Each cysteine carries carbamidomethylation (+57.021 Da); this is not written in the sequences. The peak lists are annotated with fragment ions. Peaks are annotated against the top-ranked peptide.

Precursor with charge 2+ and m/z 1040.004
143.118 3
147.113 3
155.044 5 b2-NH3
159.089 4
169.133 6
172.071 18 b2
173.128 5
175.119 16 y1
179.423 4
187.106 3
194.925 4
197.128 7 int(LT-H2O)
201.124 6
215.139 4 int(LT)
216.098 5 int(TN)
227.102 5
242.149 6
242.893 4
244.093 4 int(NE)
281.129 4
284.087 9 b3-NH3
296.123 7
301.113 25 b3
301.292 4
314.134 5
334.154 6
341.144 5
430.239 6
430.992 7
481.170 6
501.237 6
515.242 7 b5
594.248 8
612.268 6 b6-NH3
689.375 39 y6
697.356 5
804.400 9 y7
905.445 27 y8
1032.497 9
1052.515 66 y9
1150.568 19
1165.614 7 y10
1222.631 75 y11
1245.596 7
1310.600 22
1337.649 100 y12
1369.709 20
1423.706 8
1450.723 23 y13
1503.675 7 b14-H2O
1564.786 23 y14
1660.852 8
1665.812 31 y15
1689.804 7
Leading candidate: GNELTNIDGIFTDMNGLVR (fairly confident)
PTMs: none | Cleavages seen: 13 of 18 | Protein match: Uncharacterized protein (MEDL_62856, A0A8S3V091) | Residues: 133-151 | Taxon: Mytilus edulis | Neutral mass: 2077.993 Da | Residues whose order the peaks leave open: G1-N2, M14-V18

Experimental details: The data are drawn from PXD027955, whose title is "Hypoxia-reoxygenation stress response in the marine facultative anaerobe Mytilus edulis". The material is from Mytilus edulis. The sample: material: digestive gland mitochondria; extract: phosphoprotein enrichment; treatment: hypoxia-reoxygenation (10 min anoxia, 15 min reoxygenation). The peptides result from digestion with trypsin. The instrument used was Q Exactive.